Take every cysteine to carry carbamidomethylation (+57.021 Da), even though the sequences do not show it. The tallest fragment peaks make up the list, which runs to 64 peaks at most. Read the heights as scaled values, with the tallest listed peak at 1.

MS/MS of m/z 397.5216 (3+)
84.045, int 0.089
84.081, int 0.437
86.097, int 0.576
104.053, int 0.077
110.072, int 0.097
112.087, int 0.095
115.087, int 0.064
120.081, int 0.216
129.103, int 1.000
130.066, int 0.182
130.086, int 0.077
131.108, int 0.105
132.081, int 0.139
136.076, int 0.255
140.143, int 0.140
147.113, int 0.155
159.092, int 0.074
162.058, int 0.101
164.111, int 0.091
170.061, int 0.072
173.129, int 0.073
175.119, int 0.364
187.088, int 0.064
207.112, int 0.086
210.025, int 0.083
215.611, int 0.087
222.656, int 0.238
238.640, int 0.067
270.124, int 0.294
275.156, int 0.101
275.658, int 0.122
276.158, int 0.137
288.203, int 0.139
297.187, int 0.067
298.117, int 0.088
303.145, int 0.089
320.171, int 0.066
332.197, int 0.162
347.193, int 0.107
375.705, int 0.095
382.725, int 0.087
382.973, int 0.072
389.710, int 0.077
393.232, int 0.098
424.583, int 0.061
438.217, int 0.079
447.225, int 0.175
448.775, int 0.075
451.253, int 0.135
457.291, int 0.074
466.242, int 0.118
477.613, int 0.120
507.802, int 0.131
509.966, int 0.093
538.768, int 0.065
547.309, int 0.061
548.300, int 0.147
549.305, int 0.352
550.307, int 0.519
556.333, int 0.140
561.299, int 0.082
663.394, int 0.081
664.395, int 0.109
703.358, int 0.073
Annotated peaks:
129.10 → y1-H2O
84.08 → imm K-NH3
270.12 → a2
130.07 → y2-NH3²⁺
447.23 → y7²⁺
332.20 → y5²⁺
147.11 → y1
276.16 → y2
84.05 → a1
298.12 → b2
663.39 → y5
438.22 → y7-H2O²⁺
104.05 → imm M
389.71 → y6²⁺
130.09 → y1-NH3
159.09 → imm W
Possible peptides:
  (pyro)-QWDDMKKEK (99%)
Calculated monoisotopic mass: 1189.5438 Da; Share of listed intensity explained: 33%; Bonds covered: 5 of 8; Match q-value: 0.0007; Species: Ectocarpus siliculosus; Precursor neutral mass: 1189.543 Da

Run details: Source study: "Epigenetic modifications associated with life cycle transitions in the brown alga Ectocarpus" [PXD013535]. Derived from Ectocarpus siliculosus. Sample conditions: strain: Ec32; material: histones from isolated nuclei; extract: acid-extracted histones, SDS-PAGE gel band, protease digest. Peptides were generated by digestion with trypsin. These are HCD spectra acquired on Q Exactive HF-X.